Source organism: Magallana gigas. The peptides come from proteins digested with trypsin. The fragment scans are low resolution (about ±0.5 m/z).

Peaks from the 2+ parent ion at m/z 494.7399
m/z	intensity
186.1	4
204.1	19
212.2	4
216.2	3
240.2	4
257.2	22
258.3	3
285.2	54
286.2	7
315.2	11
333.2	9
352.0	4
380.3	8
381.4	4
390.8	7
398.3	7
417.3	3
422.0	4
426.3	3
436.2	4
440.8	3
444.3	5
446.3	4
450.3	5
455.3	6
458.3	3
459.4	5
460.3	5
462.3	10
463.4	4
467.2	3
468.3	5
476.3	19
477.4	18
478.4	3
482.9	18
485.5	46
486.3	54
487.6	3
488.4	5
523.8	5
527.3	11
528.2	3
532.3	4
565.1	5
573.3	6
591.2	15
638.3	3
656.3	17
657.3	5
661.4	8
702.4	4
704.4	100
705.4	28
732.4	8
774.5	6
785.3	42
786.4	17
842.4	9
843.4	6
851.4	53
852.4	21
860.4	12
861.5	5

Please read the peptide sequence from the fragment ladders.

For the precursor at m/z 494.7399 in charge state 2+, the neutral mass is 987.465 Da.

With water plus a proton (19.018) as the starting point, the y ladder from the C-terminus reads:
y2 204.1: +185.1 = maybe A + N, or G + K/Q; order not shown
y3 333.2: +129.1 = E
y4 462.3: +129.1 = E
y5 591.2: +128.9 = E
y6 704.4: +113.2 = L/I
y7 851.4: +147.0 = F
Gap between the last y ion and the whole peptide (MH+): 137.1 = H

b ions in order from the N-terminus, measured from a proton (1.007):
b2 285.2: +284.2 = maybe F + H, or H + M(+15.99), or K/Q + R; order not shown
b3 398.3: +113.1 = L/I
b4 527.3: +129.0 = E
b5 656.3: +129.0 = E
b6 785.3: +129.0 = E
b7 842.4: +57.1 = G
The last b ion falls 128.1 short of MH+ minus water, which corresponds to K/Q

Match: HFIEEEGK, calculated mass 987.466 Da. These steps cannot tell L from I or K from Q.

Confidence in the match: confident, 99%
Labelled peaks: 204.1 is y2, 333.2 is y3, 462.3 is y4, 591.2 is y5, 704.4 is y6, 851.4 is y7, 285.2 is b2, 398.3 is b3, 527.3 is b4, 656.3 is b5, 785.3 is b6, 842.4 is b7, 186.1 is y2-H2O, 315.2 is y3-H2O, 444.3 is y4-H2O, 573.3 is y5-H2O, 380.3 is b3-H2O, 638.3 is b5-H2O, 257.2 is a2, 485.5 is precursor-H2O^2, 463.4 is y4 isotope, 528.2 is b4 isotope, 657.3 is b5 isotope, 705.4 is y6 isotope, 786.4 is b6 isotope, 843.4 is b7 isotope, 852.4 is y7 isotope